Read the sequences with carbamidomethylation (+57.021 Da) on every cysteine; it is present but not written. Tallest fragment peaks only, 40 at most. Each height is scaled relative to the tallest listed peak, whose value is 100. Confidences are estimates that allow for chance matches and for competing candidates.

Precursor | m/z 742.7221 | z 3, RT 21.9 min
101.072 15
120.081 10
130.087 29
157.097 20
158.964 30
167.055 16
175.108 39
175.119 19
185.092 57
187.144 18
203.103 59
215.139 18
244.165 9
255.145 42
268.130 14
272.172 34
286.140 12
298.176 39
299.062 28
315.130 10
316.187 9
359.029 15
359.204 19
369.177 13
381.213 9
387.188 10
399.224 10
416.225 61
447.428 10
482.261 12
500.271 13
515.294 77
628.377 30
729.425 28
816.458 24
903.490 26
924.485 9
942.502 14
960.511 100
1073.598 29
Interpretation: TTITTTTTSSSALGSSTIVGSPR (confidence 99%)
Modifications: none | Elemental formula: C91H160N26O38 | Calculated monoisotopic mass: 2225.1387 Da | Source protein: Myeloid associated differentiation marker (MYADM, F7D6J0) | Organism: Equus caballus | Order not shown by the fragments: T4-A12
Fragment matches: {"157.097": "internal VG", "175.108": "a2", "175.119": "y1", "185.092": "b2-H2O", "187.144": "internal TI-CO", "203.103": "b2", "215.139": "internal TI", "255.145": "y2-NH3", "272.172": "y2", "298.176": "b3-H2O", "316.187": "b3", "359.204": "y3", "399.224": "b4-H2O", "416.225": "y4", "500.271": "b5-H2O", "515.294": "y5", "628.377": "y6", "729.425": "y7", "816.458": "y8", "903.490": "y9", "942.502": "y10-H2O", "960.511": "y10", "1073.598": "y11"}

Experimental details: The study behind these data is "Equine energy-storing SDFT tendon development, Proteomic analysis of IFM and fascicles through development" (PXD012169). Material from Equus caballus was analysed. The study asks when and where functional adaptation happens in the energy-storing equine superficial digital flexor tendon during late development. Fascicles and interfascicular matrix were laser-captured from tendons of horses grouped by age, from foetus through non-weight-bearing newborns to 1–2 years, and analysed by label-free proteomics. Laser capture microdissection of frozen SDFT sections; RapiGest solubilisation, trypsin digestion; UltiMate 3000 nanoLC on a 1 h gradient coupled to Q Exactive; label-free quantification in PEAKS. The sample: material: superficial digital flexor tendon interfascicular matrix; time: foetus (6-9 months gestation). The digest was prepared with trypsin. The instrument used was Q Exactive.